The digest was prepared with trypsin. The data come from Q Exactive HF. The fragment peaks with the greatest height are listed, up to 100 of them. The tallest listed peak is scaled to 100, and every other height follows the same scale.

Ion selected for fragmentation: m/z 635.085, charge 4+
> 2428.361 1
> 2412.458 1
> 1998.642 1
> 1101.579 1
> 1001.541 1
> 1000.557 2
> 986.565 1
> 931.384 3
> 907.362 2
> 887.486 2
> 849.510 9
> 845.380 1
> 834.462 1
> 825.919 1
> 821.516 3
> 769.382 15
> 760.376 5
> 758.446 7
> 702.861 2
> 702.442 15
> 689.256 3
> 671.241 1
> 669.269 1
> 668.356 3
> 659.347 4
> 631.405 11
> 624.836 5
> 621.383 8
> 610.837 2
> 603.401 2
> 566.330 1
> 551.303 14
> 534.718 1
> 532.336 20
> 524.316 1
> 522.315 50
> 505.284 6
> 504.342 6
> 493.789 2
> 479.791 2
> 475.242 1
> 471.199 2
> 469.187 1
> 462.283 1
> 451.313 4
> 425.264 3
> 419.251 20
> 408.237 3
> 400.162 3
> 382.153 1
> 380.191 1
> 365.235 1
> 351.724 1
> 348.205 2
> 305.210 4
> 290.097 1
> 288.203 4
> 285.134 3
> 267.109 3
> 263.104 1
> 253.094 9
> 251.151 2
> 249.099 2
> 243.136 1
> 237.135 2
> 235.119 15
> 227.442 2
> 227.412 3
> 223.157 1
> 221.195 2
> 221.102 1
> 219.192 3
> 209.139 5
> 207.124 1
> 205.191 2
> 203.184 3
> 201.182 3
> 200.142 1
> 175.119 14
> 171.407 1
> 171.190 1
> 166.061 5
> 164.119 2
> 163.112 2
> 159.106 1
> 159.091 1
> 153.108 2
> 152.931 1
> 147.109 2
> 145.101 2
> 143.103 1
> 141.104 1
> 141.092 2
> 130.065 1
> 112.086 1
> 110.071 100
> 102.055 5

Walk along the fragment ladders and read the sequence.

The precursor is at m/z 635.085, its charge is 4+, and its neutral mass is 2536.311 Da.

From the C-terminus, the y series, with water plus one proton (19.018) as its origin:
y1 175.119: +156.101 = R
y2 288.203: +113.084 = L/I
y3 425.264: +137.061 = H
y4 522.315: +97.051 = P
y5 621.383: +99.068 = V
y6 758.446: +137.063 = H
y7 887.486: +129.040 = E
y8 1000.557: +113.071 = L/I
How far from the last y ion to MH+? 1536.76 = residues left unassigned

b series, read from the N-terminus, starting from a proton (1.007):
b1 419.251: +418.244 = N with the terminal +304.21
b2 532.336: +113.085 = L/I
b3 631.405: +99.069 = V
b4 702.442: +71.037 = A
b5 849.510: +147.068 = F
b6 986.565: +137.055 = H
b7 1101.579: +115.014 = D

Between the cleavages of b 1101.579 and y 1000.557, by the precursor mass: 436.19 = residues left unassigned

Partial sequence: [iTRAQ8plex]-NLVAFHD(436.19 Da)LEHVPHLR. L stands for leucine or isoleucine, which have the same mass.

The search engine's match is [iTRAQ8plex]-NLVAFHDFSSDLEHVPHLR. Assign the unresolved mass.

436.19: FSSD, 436.159 by calculation
Whole peptide: calculated 2536.313 Da, measured 2536.311.

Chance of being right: 99%
What each peak is:
imm(E) 102.055
imm(H) 110.071
imm(R-NH3) 112.086
y1 175.119
int PH-CO 207.124
int HV-CO 209.139
int PH 235.119
int HV 237.135
int EH-H2O 249.099
int HL 251.151
int HD 253.094
int DF 263.104
int EH 267.109
int FH 285.134
y2 288.203
int SSD 290.097
cleaved tag 305.210
int PHL 348.205
int LEH 380.191
int FHD 400.162
y3-NH3 408.237
b1 419.251
y3 425.264
int AFHD 471.199
b6++ 493.789
a2 504.342
y4-NH3 505.284
y4 522.315
b2 532.336
b7++ 551.303
y5 621.383
b8++ 624.836
b3 631.405
b9-H2O++ 659.347
b9++ 668.356
b4 702.442
b10-H2O++ 702.861
y6 758.446
b11-H2O++ 760.376
b11++ 769.382
a5 821.516
b12++ 825.919
b5 849.510
y7 887.486
b6 986.565
y8 1000.557
b7 1101.579